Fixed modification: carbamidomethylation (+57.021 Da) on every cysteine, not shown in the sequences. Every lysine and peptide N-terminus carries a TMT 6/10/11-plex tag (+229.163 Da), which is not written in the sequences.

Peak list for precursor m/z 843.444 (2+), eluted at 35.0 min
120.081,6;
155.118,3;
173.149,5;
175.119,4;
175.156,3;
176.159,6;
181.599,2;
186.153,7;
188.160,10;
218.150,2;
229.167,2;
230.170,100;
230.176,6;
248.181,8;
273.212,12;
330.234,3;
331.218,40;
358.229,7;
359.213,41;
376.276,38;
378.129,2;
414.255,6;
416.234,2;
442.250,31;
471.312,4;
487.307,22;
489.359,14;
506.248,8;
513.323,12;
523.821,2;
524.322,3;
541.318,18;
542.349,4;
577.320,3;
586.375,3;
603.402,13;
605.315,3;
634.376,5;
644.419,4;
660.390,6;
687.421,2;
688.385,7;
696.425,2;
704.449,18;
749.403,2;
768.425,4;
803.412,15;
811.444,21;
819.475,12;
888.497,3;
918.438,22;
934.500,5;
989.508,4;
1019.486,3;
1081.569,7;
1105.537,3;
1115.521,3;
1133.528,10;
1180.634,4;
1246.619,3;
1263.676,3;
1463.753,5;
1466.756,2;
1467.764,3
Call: EM(ox)VFDDTNLK
ID confidence: high
Modified residues: oxidation on M2
Chemical formula: C68[13C]8H122N14[15N]2O24S
Theoretical neutral mass: 1684.8748 Da
Share of listed intensity explained: 72%
Bond coverage: 9 of 9
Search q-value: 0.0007
From protein: Tyrosine-protein phosphatase non-receptor type 1 (Ptpn1, P20417)
Protein positions: 132-141
Species: Rattus norvegicus
Peak annotations: 376.276 y1+, 489.359 y2+, 603.402 y3+, 704.449 y4+, 819.475 y5+, 934.500 y6+, 1081.569 y7+, 1180.634 y8+, 359.213 b1+, 506.248 b2+, 605.315 b3+, 586.375 y3-NH3+, 687.421 y4-NH3+, 1263.676 y9-CH4SO+, 442.250 b2-CH4SO+, 541.318 b3-CH4SO+, 688.385 b4-CH4SO+, 803.412 b5-CH4SO+, 918.438 b6-CH4SO+, 1019.486 b7-CH4SO+, 1133.528 b8-CH4SO+, 1246.619 b9-CH4SO+, 331.218 a1+, 577.320 a3+, 811.444 prec-CH4SO++, 378.129 FDD internal, 120.081 imm(F), 230.170 whole tag

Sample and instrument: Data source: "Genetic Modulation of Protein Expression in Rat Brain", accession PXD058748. Organism of origin: Rattus norvegicus. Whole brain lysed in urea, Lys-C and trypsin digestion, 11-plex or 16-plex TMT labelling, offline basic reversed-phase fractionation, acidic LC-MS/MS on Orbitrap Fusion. Digestion protease: trypsin. The peptide ions were fragmented by HCD; the mass spectrometer was Orbitrap Fusion.